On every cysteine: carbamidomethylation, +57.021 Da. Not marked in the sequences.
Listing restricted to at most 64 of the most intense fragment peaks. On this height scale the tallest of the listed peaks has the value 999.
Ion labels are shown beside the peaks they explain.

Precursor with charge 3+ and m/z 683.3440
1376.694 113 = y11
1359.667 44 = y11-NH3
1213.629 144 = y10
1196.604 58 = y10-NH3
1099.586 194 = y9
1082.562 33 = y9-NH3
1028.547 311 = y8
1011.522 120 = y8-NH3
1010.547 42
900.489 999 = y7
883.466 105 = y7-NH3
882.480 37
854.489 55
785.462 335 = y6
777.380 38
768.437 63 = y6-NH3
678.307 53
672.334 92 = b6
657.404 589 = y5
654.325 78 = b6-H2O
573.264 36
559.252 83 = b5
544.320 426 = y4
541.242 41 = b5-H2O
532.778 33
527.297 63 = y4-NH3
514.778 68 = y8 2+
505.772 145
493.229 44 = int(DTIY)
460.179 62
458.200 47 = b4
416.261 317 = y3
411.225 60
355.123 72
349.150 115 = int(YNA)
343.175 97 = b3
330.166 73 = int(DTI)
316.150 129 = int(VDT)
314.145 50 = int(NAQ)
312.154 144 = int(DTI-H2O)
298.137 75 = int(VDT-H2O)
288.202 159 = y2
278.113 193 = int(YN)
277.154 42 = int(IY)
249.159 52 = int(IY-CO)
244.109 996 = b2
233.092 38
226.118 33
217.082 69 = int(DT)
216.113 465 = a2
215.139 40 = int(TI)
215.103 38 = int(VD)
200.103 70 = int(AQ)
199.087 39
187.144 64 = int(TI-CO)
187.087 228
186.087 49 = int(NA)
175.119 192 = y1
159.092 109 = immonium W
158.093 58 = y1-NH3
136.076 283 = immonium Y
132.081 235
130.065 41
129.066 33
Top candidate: GWVDTIYNAQN[Deamidated]QLQQLR
Confidence in the match: 0.98
Molecular formula: C90H138N26O29 | Calculated mass: 2047.0123 Da | Error: -1.0 ppm | Matched intensity: 86% | Protein: Pleckstrin homology domain-containing family G member 5 (PLEKHG5, O94827) | Position in protein: 674-690 | Species: Homo sapiens | Residues whose order the peaks leave open: G1-W2

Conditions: This sample is of Homo sapiens origin. Proteolytic enzyme: trypsin. Spectra were acquired by HCD fragmentation.